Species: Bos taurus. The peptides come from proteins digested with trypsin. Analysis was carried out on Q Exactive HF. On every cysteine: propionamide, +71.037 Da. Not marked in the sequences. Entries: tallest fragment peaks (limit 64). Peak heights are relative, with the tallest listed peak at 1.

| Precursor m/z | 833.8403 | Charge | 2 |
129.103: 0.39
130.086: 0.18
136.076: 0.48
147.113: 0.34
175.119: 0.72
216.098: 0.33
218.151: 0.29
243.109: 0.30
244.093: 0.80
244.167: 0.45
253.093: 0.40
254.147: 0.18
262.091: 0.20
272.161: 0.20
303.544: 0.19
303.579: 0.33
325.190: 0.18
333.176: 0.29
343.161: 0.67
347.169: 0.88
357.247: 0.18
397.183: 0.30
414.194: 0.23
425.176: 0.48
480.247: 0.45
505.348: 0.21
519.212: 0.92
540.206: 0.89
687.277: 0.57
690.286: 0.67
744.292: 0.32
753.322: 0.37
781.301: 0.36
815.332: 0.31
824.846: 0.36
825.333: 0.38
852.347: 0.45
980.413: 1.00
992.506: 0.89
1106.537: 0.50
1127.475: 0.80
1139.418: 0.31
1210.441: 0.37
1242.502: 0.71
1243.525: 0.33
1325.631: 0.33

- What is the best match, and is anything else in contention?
  TGEHDFGAAFDGDGDR (prob. 99%)

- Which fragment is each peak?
  - 175.12: y1
- 253.09: internal HD
- 347.17: y3
- 397.18: a4
- 425.18: b4
- 519.21: y5
- 540.21: b5
- 687.28: b6
- 690.29: y13^2+
- 744.29: b7
- 781.30: y7
- 815.33: b8
- 824.85: precursor-H2O^2+
- 825.33: precursor-NH3^2+
- 852.35: y8
- 980.41: y10
- 1127.48: y11
- 1242.50: y12

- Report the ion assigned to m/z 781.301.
  m/z 781.301: y7, the last 7 residues (FDGDGDR), charge 1+.